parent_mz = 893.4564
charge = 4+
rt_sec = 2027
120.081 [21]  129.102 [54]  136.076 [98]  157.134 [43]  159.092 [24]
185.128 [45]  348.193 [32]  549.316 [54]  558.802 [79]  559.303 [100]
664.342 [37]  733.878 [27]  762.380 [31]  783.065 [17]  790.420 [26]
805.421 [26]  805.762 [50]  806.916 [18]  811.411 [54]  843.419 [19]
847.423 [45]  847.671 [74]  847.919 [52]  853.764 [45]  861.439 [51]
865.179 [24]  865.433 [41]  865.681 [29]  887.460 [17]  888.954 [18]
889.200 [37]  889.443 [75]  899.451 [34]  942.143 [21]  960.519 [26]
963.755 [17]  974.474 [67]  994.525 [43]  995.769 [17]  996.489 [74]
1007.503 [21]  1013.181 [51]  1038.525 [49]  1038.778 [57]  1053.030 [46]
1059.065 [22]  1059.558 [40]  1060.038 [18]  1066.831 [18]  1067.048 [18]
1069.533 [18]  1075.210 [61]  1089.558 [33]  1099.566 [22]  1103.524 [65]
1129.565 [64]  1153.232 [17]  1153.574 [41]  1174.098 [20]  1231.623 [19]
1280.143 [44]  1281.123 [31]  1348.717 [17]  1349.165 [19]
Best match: LAYWNVKHPDNKIGNFQLSNKEYFDAFVGR
Confidence: confident
Modified residues: none | Elemental formula: C166H240N44O45 | Calculated mass: 3569.7844 Da | Precursor error: +3.4 ppm | Organism: Akkermansia muciniphila | Neutral mass: 3569.796 Da
Peak identities: 549.32 [y5], 664.34 [y6 +D], 811.41 [y7 +F], 974.47 [y8 +Y], 1103.52 [y9 +E], 1231.62 [y10 +K], 996.49 [y17(2+)], 1053.03 [y18(2+) +I], 1174.10 [y20(2+) +NK], 783.07 [y20(3+)], 1280.14 [y22(2+) +PD], 853.76 [y22(3+)], 899.45 [y23(3+) +H], 942.14 [y24(3+) +K], 1013.18 [y26(3+) +NV], 1075.21 [y27(3+) +W], 1129.57 [y28(3+) +Y], 847.42 [y28(4+)], 1153.23 [y29(3+) +A], 865.18 [y29(4+)], 185.13 [b2 +LA], 348.19 [b3 +Y], 733.88 [b12(2+)], 790.42 [b13(2+) +I], 994.53 [b8-18], 157.13 [a2], 888.95 [precursor-18(4+)], 889.20 [precursor-17(4+)], 120.08 [imm F], 136.08 [imm Y], 159.09 [imm W], 847.67 [y28(4+)+i], 847.92 [y28(4+)+2i], 865.43 [y29(4+)+i], 865.68 [y29(4+)+2i], 889.44 [precursor-17(4+)+i], 1153.57 [y29(3+)+i]

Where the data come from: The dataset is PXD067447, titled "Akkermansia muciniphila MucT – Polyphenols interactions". The biological material was derived from Akkermansia muciniphila ATCC BAA-835. Experimental condition: strain: MucT (ATCC BAA-835); material: cells; medium: basal medium; treatment: vehicle control; time: 21 h. Enzyme used for proteolysis: trypsin. MS/MS on Orbitrap Exploris 480, fragmentation by HCD.